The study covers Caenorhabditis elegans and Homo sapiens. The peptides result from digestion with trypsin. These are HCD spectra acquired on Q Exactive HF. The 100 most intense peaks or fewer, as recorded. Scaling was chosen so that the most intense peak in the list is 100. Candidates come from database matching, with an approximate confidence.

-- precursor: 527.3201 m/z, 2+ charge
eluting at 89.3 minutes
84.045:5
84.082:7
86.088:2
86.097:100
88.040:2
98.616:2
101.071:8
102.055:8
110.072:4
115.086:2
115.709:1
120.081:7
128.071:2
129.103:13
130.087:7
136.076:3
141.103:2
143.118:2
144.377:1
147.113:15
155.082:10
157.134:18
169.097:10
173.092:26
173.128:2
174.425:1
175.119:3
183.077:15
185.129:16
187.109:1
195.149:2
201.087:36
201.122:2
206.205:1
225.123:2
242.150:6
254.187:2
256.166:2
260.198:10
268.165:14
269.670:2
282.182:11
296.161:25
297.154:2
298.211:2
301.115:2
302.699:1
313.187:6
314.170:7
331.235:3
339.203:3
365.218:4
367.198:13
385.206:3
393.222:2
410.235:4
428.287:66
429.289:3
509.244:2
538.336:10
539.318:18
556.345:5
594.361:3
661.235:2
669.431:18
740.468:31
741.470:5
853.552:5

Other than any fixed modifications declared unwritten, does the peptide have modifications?
Negative.

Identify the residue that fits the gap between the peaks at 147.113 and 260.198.
The observed gap, 113.085, agrees with the residue mass of leucine or isoleucine (L/I), 113.084.

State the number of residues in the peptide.
Its length is 10 residues.

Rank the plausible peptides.
EAIALQPALK
Assignment confidence: 99%

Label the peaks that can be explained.
147.113 -> y1 | 260.198 -> y2 | 331.235 -> y3 | 428.287 -> y4 | 556.345 -> y5 | 669.431 -> y6 | 740.468 -> y7 | 853.552 -> y8 | 201.087 -> b2 | 314.170 -> b3 | 385.206 -> b4 | 129.103 -> y1-H2O | 130.087 -> y1-NH3 | 539.318 -> y5-NH3 | 183.077 -> b2-H2O | 296.161 -> b3-H2O | 367.198 -> b4-H2O | 102.055 -> a1 | 173.092 -> a2 | 141.103 -> PA-CO internal | 157.134 -> AI-CO internal | 169.097 -> PA internal | 185.129 -> AI internal | 242.150 -> LQ internal | 256.166 -> AIA internal | 282.182 -> PAL internal | 297.154 -> QPA internal | 298.211 -> IAL internal | 313.187 -> ALQ internal | 339.203 -> LQP internal | 84.045 -> E-H2O immonium | 84.082 -> K-NH3 immonium | 86.097 -> L/I immonium | 101.071 -> Q immonium | 429.289 -> y4 13C | 741.470 -> y7 13C

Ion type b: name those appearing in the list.
b2, b3 and b4.